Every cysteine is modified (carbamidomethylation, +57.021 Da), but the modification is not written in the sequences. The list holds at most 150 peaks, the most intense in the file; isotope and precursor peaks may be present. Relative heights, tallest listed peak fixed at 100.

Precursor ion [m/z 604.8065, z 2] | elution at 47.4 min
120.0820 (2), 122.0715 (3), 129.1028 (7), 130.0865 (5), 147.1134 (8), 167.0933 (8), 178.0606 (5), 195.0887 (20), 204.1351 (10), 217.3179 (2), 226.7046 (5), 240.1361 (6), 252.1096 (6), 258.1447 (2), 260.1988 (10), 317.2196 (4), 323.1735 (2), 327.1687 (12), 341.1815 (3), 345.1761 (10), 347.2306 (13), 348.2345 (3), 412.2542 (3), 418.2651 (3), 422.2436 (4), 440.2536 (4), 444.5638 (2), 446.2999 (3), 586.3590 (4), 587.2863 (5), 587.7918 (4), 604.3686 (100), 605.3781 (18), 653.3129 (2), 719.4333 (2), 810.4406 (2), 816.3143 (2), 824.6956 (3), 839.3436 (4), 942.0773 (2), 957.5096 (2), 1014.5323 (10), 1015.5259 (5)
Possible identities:
1) GHGFSGTFTLGK | 99%
PTMs: none
Formula: C55H81N15O16
Calculated mass: 1207.5986 Da
Precursor error: -0.1 ppm
Backbone bonds with an ion: 7 of 11
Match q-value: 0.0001
From protein: E3 ubiquitin-protein ligase SHPRH (SHPRH, Q149N8)
Location: 501-512
Organism: Homo sapiens
Observed mass: 1207.598 Da
Residues whose order the peaks leave open: G1-H2, S5-F8
Explained peaks: 195.0887 = b2, 1014.5323 = y10, 204.1351 = y2, 167.0933 = a2, 147.1134 = y1, 129.1028 = y1-H2O, 252.1096 = b3, 130.0865 = y1-NH3, 317.2196 = y3, 418.2651 = y4, 957.5096 = y9, 120.0820 = immonium F, 810.4406 = y8

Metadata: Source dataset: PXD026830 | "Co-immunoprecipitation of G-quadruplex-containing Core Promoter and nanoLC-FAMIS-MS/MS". The sample material stems from Homo sapiens. Conditions of this sample: strain: HEK293T; material: nuclear extract; extract: pull-down with biotinylated G4-containing core promoter DNA; treatment: vehicle (DMSO). Enzyme used for proteolysis: trypsin. Which instrument and fragmentation? Orbitrap Exploris 480 and HCD.